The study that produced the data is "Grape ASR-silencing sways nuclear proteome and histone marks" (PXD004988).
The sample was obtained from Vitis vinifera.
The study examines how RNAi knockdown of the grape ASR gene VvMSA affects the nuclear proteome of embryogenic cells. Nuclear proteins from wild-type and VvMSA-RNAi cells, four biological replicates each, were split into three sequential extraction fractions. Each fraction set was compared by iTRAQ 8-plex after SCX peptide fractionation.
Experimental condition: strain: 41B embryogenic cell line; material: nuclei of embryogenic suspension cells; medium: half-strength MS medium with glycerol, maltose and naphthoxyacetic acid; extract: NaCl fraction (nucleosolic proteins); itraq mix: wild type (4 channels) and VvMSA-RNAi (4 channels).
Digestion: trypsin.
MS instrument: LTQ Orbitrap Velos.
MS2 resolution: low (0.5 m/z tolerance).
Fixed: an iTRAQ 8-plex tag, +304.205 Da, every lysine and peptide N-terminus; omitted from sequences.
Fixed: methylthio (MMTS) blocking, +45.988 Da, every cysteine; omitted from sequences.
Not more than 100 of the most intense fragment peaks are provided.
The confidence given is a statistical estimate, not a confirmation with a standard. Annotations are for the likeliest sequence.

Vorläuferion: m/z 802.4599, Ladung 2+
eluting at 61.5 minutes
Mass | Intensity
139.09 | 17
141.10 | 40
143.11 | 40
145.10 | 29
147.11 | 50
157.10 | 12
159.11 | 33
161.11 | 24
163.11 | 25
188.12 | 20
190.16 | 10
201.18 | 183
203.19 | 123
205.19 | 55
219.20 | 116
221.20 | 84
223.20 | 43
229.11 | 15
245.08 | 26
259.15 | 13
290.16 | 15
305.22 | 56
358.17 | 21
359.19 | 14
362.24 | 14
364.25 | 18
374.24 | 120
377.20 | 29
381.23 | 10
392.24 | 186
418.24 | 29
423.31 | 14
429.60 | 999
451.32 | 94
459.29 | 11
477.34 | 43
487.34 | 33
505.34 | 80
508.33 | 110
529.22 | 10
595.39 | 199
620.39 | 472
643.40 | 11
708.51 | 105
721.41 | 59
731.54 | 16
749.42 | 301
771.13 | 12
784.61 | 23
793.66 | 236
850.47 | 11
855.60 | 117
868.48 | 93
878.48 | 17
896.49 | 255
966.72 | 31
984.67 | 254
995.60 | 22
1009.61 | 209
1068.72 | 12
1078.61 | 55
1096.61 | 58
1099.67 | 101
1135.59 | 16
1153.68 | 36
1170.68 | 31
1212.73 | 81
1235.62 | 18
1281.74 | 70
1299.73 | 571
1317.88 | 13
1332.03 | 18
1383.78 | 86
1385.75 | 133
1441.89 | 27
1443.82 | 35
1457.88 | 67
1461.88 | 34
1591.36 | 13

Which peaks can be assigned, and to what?
364.25: a1 | 392.24: b1 | 451.32: y1 | 477.34: a2 | 487.34: b2-H2O | 505.34: b2 | 508.33: y2 | 595.39: y3 | 620.39: b3 | 708.51: y4 | 721.41: a4 | 749.42: b4 | 793.66: p-H2O^2 | 855.60: y5 | 868.48: a5 | 878.48: b5-H2O | 896.49: b5 | 966.72: y6-H2O | 984.67: y6 | 1009.61: b6 | 1078.61: b7-H2O | 1096.61: b7 | 1099.67: y7 | 1135.59: b8-H2O | 1153.68: b8 | 1212.73: y8

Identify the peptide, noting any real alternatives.
SLDEFLSGK - 0.99

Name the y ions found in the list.
y1, y2, y3, y4, y5, y6, y7 and y8.